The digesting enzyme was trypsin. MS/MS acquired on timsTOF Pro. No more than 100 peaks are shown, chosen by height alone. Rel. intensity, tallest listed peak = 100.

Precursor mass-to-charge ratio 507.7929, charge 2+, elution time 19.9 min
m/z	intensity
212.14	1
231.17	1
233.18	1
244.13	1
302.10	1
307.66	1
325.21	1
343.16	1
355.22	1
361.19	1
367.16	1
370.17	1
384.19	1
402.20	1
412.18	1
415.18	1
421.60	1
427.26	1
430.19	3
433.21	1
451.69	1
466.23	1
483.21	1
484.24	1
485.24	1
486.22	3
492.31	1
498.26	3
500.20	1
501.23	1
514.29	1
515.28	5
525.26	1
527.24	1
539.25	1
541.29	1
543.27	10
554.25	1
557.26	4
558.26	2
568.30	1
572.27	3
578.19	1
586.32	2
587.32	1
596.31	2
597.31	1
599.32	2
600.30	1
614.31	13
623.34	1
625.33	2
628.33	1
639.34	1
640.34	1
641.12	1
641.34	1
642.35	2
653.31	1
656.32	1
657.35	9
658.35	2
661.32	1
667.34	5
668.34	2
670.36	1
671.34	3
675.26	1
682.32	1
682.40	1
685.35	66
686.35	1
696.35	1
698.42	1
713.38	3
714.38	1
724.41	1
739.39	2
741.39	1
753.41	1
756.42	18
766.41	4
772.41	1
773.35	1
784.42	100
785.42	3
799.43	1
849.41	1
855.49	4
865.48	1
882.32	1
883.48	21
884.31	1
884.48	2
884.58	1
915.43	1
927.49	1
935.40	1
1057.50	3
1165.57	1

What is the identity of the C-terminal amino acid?
L/I (leucine or isoleucine).

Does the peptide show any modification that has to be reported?
Negative.

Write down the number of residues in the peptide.
The peptide has 10 residues.

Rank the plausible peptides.
KGDEIAAVVL (very high, 99%)

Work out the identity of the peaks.
231.17,y2
302.10,int(GDE)
307.66,b6^2
402.20,a4
412.18,b4-H2O
415.18,int(GDEI)
430.19,b4
515.28,a5
525.26,b5-H2O
543.27,b5
586.32,a6
587.32,a6 M+1
614.31,b6
657.35,a7
658.35,a7 M+1
667.34,b7-H2O
668.34,b7-H2O M+1
685.35,b7
686.35,b7 M+1
756.42,a8
766.41,b8-H2O
784.42,b8
785.42,b8 M+1
855.49,a9
883.48,b9
884.48,b9 M+1

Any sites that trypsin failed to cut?
After K1; 1 in total.